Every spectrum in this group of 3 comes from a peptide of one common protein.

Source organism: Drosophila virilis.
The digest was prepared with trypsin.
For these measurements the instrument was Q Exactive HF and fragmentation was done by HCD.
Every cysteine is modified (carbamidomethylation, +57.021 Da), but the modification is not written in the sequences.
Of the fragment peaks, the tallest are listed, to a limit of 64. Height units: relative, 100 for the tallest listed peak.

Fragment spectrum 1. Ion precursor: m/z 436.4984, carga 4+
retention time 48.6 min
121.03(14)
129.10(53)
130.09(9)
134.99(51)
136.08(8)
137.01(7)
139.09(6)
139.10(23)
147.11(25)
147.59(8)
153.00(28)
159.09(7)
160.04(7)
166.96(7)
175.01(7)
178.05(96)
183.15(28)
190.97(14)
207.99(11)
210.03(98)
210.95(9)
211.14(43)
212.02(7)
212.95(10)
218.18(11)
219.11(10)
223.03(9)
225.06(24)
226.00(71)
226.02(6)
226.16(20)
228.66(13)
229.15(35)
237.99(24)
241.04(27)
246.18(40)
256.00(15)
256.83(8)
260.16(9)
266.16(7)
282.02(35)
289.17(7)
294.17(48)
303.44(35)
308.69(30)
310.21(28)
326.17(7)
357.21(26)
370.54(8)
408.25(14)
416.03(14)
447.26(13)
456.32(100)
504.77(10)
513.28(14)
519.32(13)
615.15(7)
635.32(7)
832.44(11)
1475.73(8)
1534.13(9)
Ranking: {"RHPKPPPTNFDPLVK": 0.99}
Fragment matches:
m/z 456.32: y4
m/z 129.10: y1-H2O
m/z 294.17: b2
m/z 246.18: y2
m/z 308.69: b5^2
m/z 310.21: internal PLV
m/z 357.21: b6^2
m/z 147.11: y1
m/z 228.66: y4^2
m/z 519.32: b4
m/z 447.26: b8-H2O^2
m/z 832.44: y7
m/z 504.77: b9-NH3^2
m/z 130.09: y1-NH3
m/z 260.16: b4^2
m/z 147.59: b2^2
m/z 635.32: b11-H2O^2
m/z 326.17: internal DPL

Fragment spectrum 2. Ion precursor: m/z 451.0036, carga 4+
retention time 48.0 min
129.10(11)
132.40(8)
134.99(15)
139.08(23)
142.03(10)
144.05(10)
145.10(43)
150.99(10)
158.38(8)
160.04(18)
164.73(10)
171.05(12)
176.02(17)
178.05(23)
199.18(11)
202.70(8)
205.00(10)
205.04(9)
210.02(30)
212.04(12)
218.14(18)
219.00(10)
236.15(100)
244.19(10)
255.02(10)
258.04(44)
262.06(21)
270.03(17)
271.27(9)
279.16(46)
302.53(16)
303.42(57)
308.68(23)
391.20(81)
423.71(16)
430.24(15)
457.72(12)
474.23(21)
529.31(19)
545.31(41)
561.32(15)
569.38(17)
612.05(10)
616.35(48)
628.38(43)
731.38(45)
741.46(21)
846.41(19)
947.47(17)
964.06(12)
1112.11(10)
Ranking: {"TATRVVLLTDDAGNRAK": 0.99}
Fragment matches:
m/z 616.35: y6
m/z 731.38: y7
m/z 145.10: a2
m/z 628.38: b6
m/z 545.31: y5
m/z 308.68: y6^2
m/z 474.23: y9^2
m/z 741.46: b7
m/z 529.31: b5
m/z 846.41: y8
m/z 947.47: y9
m/z 423.71: y8^2
m/z 430.24: b4
m/z 129.10: y1-H2O

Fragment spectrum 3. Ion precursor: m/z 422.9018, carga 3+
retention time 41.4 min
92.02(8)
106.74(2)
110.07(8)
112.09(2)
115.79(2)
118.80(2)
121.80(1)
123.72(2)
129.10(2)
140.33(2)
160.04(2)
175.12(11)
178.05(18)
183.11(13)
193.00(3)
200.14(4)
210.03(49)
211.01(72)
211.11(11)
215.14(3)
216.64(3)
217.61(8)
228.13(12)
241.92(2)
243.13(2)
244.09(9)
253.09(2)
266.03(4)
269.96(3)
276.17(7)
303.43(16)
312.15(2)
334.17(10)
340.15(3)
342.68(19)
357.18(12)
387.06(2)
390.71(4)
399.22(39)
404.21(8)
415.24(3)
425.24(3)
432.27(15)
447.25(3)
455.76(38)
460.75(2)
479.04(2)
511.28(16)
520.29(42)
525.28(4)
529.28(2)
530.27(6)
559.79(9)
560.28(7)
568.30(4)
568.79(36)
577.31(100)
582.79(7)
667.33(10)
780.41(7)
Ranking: {"LNEIIHDRTR": 0.99}
Fragment matches:
m/z 577.31: y9^2
m/z 520.29: y8^2
m/z 399.22: y6^2
m/z 455.76: y7^2
m/z 568.79: y9-NH3^2
m/z 342.68: y5^2
m/z 511.28: y8-H2O^2
m/z 432.27: y3
m/z 357.18: b3
m/z 228.13: b2
m/z 211.11: b2-NH3
m/z 175.12: y1
m/z 334.17: y5-NH3^2
m/z 667.33: y5-NH3
m/z 244.09: internal NE
m/z 110.07: H immonium
m/z 276.17: y2
m/z 780.41: y6-NH3
m/z 530.27: y4-NH3
m/z 200.14: a2
m/z 390.71: y6-NH3^2
m/z 568.30: y9-H2O^2
m/z 215.14: internal EI-CO
m/z 340.15: b3-NH3
m/z 447.25: y7-NH3^2
m/z 216.64: y3^2
m/z 415.24: y3-NH3
m/z 243.13: internal EI
m/z 529.28: y4-H2O
m/z 253.09: internal HD
m/z 112.09: R-NH3 immonium

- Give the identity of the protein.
  Exosome complex exonuclease RRP44 (Dvir\GJ23805, B4LXN5).

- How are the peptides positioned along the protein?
  LNEIIHDRTR (107-116), TATRVVLLTDDAGNRAK (173-189), RHPKPPPTNFDPLVK (696-710).

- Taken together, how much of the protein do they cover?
  4% of the protein: 42 of 979 residues.